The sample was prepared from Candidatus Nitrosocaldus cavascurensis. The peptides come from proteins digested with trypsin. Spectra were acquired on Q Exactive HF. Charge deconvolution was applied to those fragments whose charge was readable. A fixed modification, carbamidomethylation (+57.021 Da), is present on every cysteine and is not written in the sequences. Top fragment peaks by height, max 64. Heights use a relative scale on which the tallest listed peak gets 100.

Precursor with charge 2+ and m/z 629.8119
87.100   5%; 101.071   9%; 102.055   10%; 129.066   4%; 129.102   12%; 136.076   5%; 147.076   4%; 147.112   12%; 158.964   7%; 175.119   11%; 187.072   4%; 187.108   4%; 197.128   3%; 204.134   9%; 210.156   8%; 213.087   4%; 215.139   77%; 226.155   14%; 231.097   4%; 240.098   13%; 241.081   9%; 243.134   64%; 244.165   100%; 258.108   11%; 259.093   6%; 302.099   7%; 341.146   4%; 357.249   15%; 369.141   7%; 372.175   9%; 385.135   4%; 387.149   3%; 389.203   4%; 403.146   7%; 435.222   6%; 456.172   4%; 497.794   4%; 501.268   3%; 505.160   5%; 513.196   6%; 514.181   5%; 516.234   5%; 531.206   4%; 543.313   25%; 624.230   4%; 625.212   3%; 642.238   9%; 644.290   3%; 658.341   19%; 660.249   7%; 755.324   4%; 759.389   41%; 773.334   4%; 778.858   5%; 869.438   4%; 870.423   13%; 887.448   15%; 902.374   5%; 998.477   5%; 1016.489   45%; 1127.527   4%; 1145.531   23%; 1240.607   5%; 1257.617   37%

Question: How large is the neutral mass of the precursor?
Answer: 1257.609 Da, calculated as (m/z − 1.00728) × 2.

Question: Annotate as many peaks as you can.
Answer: 147.11 y1 | 244.17 y2 | 357.25 y3 | 543.31 y5 | 658.34 y6 | 759.39 y7 | 887.45 y8 | 1016.49 y9 | 1145.53 y10 | 243.13 b2 | 372.18 b3 | 773.33 b7 | 902.37 b8 | 129.10 y1-H2O | 226.16 y2-H2O | 869.44 y8-H2O | 870.42 y8-NH3 | 435.22 y8-H2O 2+ | 998.48 y9-H2O | 1127.53 y10-H2O | 755.32 b7-H2O | 215.14 a2 | 187.07 internal GE | 231.10 internal EE-CO | 240.10 internal EQ-H2O | 241.08 internal EE-H2O | 258.11 internal EQ | 259.09 internal EE | 302.10 internal N[+0.9840]GE | 369.14 internal EEQ-H2O | 387.15 internal EEQ | 403.15 internal TN[+0.9840]GE | 101.07 Imm-Q | 102.06 Imm-E

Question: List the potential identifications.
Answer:
1) IEEQTN[+0.9840]GEIPK | 99%

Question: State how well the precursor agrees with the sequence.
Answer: Theory gives m/z 629.8117; the error is then +0.3 ppm.

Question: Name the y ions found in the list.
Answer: y1, y2, y3, y5, y6, y7, y8, y9 and y10.